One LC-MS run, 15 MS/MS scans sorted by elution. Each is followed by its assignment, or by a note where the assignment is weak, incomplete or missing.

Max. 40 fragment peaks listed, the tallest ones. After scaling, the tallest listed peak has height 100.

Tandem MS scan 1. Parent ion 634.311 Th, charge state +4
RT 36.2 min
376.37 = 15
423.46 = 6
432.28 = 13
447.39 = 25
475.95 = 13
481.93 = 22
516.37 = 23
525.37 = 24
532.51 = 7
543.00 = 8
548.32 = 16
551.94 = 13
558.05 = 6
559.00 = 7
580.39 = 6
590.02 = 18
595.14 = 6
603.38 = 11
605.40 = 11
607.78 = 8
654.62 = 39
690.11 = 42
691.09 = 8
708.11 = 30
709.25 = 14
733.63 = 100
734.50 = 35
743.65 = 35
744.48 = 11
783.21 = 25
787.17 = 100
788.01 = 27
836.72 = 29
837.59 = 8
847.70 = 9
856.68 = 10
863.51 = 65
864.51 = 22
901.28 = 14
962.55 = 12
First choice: none found

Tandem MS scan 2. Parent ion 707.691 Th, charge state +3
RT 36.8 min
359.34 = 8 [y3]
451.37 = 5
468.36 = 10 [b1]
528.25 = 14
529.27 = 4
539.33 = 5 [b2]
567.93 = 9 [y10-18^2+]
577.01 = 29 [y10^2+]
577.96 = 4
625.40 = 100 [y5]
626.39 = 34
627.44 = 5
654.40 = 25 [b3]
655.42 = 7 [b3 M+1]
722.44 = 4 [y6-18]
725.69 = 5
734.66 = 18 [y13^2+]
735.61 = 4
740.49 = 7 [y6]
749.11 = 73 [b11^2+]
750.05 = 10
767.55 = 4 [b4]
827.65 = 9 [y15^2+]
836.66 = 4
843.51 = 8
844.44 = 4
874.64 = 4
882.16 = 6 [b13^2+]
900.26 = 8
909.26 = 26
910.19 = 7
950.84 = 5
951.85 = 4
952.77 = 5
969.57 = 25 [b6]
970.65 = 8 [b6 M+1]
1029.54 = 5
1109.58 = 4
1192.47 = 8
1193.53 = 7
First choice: [iTRAQ8plex]-YADLSDAANRN[Deamidated]HEALR, 95%

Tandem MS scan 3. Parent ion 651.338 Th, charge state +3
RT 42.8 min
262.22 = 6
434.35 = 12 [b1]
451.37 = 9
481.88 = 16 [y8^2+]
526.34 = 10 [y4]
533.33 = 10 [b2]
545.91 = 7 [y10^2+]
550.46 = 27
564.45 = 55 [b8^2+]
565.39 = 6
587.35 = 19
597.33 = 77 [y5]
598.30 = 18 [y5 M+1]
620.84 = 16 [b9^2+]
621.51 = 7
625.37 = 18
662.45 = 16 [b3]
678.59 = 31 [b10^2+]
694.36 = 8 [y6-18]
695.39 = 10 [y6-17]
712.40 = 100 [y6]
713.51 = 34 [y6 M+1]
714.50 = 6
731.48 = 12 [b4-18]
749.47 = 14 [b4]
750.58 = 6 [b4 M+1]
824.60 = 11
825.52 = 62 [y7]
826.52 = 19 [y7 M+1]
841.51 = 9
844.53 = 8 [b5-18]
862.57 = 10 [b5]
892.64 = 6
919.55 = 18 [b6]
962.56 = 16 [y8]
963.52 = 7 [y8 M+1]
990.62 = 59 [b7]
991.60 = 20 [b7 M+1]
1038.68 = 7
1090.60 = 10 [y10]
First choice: [iTRAQ8plex]-EVESIGAHLN[Deamidated]AYSTR, 98%

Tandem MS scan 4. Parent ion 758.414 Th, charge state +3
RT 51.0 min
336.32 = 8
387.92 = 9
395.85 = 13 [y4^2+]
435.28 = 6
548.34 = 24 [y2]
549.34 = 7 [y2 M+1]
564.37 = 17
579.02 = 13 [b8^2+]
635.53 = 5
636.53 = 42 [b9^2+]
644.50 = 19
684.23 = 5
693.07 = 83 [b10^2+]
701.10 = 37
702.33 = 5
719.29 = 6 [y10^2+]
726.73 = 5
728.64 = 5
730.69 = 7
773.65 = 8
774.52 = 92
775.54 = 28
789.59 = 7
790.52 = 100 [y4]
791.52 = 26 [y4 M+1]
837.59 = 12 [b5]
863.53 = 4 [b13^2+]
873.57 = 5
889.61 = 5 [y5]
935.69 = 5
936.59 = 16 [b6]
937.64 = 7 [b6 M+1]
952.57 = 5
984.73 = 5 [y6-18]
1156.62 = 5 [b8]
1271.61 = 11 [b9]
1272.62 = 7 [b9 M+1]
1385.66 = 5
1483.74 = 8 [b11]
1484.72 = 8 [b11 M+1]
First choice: [iTRAQ8plex]-GM[Oxidation]NTLVGYDLVP[Oxidation]EPK[iTRAQ8plex], 70%

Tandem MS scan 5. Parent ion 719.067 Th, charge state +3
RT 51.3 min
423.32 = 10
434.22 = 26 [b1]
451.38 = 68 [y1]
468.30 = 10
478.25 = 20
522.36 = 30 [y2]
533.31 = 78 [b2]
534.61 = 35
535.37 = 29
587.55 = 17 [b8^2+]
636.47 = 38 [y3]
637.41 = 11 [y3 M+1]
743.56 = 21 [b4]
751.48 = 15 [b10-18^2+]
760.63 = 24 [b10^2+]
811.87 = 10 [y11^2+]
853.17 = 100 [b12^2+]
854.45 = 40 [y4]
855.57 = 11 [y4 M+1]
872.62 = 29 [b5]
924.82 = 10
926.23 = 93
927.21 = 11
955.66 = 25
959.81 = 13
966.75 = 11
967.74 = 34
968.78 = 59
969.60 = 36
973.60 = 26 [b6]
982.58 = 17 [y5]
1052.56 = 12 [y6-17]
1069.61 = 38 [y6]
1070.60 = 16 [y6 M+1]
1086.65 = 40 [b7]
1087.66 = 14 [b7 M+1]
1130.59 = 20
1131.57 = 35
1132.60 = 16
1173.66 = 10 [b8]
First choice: [iTRAQ8plex]-EVPIETLSQW[Dioxidation]NAK[iTRAQ8plex], 90%

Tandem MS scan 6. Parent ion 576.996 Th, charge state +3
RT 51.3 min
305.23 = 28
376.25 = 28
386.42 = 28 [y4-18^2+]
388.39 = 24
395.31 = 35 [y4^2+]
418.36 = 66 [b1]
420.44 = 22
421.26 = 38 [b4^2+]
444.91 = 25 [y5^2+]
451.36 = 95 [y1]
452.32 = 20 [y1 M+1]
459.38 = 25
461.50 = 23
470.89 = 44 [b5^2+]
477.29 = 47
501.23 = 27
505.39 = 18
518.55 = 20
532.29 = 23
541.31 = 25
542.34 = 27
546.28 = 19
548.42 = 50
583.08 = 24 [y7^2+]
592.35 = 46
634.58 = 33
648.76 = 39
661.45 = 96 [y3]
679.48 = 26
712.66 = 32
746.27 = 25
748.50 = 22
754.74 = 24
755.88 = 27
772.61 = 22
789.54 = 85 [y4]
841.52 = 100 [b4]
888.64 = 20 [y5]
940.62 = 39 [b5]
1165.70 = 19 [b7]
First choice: [iTRAQ8plex]-IM[Oxidation]FEVQD[Dehydrated]LK[iTRAQ8plex], 45%

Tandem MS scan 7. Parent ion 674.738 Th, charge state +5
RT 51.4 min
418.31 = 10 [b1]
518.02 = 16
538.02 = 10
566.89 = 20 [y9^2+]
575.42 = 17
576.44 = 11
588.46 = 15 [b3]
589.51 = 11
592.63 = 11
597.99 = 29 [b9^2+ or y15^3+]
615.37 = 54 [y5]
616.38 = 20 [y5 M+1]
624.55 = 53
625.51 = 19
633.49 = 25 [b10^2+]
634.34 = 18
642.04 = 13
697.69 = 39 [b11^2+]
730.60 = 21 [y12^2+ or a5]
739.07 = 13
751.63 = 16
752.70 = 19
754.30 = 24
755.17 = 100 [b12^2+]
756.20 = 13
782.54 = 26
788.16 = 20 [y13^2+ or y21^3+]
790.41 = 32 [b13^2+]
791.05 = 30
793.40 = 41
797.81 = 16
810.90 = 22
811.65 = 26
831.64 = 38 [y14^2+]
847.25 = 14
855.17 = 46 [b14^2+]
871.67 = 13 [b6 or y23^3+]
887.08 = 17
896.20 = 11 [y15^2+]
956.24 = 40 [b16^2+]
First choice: [iTRAQ8plex]-LGIAVIHGEAQDAESDLVDGRHS[Phospho]PPM[Oxidation]VR, 60% or [iTRAQ8plex]-LGIAVIHGEAQDAESDLVDGRHS[Phospho]PP[Oxidation]MVR, 10% or [iTRAQ8plex]-LGIAVIHGEAQDAESDLVDGRHS[Phospho]P[Oxidation]PMVR, 5%
The peaks do not settle the modification site.

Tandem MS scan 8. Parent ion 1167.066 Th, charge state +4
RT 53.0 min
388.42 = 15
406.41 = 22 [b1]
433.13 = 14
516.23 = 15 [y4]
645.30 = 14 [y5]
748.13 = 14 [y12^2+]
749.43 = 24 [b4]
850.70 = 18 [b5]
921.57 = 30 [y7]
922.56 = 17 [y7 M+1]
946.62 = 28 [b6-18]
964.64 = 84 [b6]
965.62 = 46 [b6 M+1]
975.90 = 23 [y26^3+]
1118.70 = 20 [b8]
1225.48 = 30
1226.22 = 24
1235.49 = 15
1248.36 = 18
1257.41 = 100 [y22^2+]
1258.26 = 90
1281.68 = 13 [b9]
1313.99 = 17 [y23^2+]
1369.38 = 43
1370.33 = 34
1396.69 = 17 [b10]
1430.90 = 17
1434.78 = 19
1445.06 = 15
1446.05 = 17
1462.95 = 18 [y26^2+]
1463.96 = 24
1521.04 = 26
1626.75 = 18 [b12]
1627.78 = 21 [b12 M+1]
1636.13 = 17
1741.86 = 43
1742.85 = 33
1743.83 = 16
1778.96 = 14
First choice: [iTRAQ8plex]-TPFVTNPGYDTENGIQLPGTSHQQPSVGQQM[Oxidation]IFEEHGFR picked at isotope +1, 25% or [iTRAQ8plex]-TPFVTNPGYDTEN[Deamidated]GIQLPGTSHQQPSVGQQM[Oxidation]IFEEHGFR, 20% or [iTRAQ8plex]-TPFVTNPGYDTEN[Deamidated]GIQLP[Oxidation]GTSHQQPSVGQQMIFEEHGFR, 15%

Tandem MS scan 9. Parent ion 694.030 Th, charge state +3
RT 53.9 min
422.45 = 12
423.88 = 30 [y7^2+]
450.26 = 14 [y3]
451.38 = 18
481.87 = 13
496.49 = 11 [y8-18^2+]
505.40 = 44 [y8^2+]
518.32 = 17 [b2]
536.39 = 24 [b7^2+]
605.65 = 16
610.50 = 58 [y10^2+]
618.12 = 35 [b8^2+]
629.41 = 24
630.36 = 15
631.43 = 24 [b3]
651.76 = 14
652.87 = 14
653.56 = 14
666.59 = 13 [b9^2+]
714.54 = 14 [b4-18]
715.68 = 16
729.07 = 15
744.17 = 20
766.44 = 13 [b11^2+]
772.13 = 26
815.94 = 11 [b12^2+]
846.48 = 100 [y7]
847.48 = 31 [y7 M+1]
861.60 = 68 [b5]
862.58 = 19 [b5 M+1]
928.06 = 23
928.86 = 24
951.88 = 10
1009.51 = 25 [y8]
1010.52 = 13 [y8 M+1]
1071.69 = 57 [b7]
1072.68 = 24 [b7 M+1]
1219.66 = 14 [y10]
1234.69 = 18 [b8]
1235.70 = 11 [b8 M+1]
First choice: [iTRAQ8plex]-NVITEPIYPEAVHM[Oxidation]F, 80% or [iTRAQ8plex]-NVITEPIYPEAVH[Oxidation]MF, 10%
The peaks do not settle the modification site.

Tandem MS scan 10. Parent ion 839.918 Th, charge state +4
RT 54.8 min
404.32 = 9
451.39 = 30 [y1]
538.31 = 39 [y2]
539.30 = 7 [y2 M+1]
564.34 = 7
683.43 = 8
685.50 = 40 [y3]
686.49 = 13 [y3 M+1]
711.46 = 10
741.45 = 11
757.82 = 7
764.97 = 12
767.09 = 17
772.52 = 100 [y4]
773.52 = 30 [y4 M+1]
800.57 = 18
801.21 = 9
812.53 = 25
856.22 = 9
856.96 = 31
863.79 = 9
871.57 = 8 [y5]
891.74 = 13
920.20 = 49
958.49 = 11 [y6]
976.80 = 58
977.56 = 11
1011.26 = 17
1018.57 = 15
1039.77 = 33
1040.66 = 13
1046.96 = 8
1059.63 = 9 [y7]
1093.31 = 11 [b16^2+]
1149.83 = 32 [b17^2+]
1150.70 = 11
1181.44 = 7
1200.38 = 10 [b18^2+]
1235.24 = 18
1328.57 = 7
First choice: [iTRAQ8plex]-ADQELM[Dioxidation]TYSHDNIIC[Carbamidomethyl]GITSVSFSK[iTRAQ8plex], 30%

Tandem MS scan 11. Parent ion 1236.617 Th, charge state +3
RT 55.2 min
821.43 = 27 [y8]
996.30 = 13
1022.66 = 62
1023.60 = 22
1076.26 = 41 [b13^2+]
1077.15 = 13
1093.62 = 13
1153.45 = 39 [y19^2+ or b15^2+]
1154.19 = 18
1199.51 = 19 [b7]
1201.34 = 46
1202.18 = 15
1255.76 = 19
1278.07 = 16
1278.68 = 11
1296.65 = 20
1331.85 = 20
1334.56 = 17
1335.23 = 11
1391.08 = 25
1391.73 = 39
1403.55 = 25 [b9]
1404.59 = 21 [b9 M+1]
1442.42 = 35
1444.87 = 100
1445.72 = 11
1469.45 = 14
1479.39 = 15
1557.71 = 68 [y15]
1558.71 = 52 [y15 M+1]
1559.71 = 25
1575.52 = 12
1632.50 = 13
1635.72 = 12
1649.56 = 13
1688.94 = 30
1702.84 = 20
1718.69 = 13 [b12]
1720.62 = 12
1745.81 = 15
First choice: [iTRAQ8plex]-C[Carbamidomethyl]ANC[Carbamidomethyl]P[Oxidation]YLGM[Oxidation]PAFK[iTRAQ8plex]PGEQVLLSSSNLQDA, 25% or [iTRAQ8plex]-C[Carbamidomethyl]ANC[Carbamidomethyl]PYLGM[Oxidation]PAFK[iTRAQ8plex]P[Oxidation]GEQVLLSSSNLQDA, 5%
The peaks do not settle the modification site.

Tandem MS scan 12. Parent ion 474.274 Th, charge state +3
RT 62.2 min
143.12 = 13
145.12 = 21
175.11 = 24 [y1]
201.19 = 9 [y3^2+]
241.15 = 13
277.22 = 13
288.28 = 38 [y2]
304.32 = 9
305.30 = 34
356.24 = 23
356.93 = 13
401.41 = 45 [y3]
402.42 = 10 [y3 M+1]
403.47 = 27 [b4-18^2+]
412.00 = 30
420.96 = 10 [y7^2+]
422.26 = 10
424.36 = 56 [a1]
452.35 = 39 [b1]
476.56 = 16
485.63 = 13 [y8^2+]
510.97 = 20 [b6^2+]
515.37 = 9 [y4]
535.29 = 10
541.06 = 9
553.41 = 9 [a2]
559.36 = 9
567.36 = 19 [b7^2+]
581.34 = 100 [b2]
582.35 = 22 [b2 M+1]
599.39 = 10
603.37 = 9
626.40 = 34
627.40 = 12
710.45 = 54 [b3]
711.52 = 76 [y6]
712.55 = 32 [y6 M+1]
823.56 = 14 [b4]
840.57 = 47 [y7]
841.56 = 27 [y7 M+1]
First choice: [iTRAQ8plex]-FEELT[Dehydrated]NLIR, 90%

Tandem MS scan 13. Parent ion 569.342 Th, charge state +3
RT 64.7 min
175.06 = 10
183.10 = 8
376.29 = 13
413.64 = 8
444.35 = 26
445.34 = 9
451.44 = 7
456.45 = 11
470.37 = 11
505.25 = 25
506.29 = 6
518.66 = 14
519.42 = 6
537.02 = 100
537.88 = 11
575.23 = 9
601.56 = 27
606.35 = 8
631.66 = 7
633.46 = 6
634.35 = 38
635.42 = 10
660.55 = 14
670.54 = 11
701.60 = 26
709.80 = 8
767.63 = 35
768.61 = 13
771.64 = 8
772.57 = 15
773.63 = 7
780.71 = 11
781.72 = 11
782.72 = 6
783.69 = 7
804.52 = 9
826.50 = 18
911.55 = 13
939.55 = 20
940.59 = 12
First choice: none found

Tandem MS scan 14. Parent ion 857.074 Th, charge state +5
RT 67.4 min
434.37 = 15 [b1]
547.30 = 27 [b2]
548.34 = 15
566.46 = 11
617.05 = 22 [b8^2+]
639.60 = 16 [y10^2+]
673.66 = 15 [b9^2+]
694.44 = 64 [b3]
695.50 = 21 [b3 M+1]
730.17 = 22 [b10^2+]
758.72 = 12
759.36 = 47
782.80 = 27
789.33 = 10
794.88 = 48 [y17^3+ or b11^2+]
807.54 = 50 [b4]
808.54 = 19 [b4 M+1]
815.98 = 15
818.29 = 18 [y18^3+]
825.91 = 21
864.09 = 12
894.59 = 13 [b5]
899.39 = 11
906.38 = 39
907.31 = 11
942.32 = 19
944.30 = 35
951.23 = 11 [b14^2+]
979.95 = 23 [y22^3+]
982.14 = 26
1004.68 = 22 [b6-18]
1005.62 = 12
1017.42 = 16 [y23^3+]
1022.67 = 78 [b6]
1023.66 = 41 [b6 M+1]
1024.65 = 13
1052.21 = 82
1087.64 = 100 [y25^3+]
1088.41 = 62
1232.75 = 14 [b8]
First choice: [iTRAQ8plex]-EIFLSQPILLELEAP[Oxidation]LK[iTRAQ8plex]IC[Carbamidomethyl]GDIHGQYYDLLR, 20% or [iTRAQ8plex]-EIFLSQPILLELEAPLK[iTRAQ8plex]IC[Carbamidomethyl]GDIH[Oxidation]GQYYDLLR, 10%
The peaks do not settle the modification site.

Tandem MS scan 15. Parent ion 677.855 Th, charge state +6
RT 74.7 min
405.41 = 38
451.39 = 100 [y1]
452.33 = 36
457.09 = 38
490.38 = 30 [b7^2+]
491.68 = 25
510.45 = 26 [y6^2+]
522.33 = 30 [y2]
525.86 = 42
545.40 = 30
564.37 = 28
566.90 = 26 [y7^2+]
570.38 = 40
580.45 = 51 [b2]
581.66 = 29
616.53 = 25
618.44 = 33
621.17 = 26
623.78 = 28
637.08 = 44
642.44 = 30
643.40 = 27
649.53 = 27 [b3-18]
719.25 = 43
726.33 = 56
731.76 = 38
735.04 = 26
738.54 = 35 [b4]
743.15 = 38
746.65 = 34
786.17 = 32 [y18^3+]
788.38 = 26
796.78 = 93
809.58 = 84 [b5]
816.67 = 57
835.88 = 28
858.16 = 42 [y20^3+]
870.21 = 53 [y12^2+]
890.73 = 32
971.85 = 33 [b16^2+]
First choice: [iTRAQ8plex]-FQSAAIGALQEASEAYLVGLFEDTNLC[Carbamidomethyl]AIH[Oxidation]AK[iTRAQ8plex], 70%

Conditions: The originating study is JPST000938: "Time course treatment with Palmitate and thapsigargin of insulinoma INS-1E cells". Biological source: Rattus rattus. Recorded for this sample: material: INS-1E insulinoma cells; strain: INS-1E. The protein sample was treated with trypsin for digestion. Acquired on LTQ Orbitrap Velos with CID. Fragments were measured at unit resolution, so match them within 0.5 m/z.